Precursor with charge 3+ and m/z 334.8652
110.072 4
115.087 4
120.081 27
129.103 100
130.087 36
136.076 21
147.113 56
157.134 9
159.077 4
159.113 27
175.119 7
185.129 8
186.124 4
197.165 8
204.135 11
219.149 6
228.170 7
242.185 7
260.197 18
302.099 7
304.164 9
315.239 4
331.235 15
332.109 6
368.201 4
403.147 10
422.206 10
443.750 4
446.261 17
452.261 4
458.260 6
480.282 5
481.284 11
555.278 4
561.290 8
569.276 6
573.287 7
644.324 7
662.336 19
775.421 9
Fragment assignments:
147.113 → y1
260.197 → y2
331.235 → y3
446.261 → y4
561.290 → y5
662.336 → y6
775.421 → y7
452.261 → y8^2+
228.170 → b2
129.103 → y1-H2O
130.087 → y1-NH3
242.185 → y2-H2O
644.324 → y6-H2O
443.750 → y8-NH3^2+
302.099 → DDA internal
332.109 → TDD internal
403.147 → TDDA internal
458.260 → KITD internal
Proposed sequence: VKITDDAIK - near certain
Mods: none
Error: -1.9 ppm
Explained intensity: 63%
Backbone bonds with an ion: 8 of 8
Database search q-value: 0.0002
Protein match: Class III stress response-related ATPase, AAA+ superfamily (clpC, Q18CA9)
Protein's organism: Clostridioides difficile
Neutral mass: 1001.574 Da
Stretches of unproven order: none

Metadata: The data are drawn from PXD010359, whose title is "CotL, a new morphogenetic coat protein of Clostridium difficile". Species of origin: Clostridioides difficile 630. Recorded for this sample: strain: 630; material: spores; extract: total spore proteins, urea 8 M. The protein sample was treated with trypsin for digestion. Mass spectrometer Q Exactive HF, fragmentation HCD.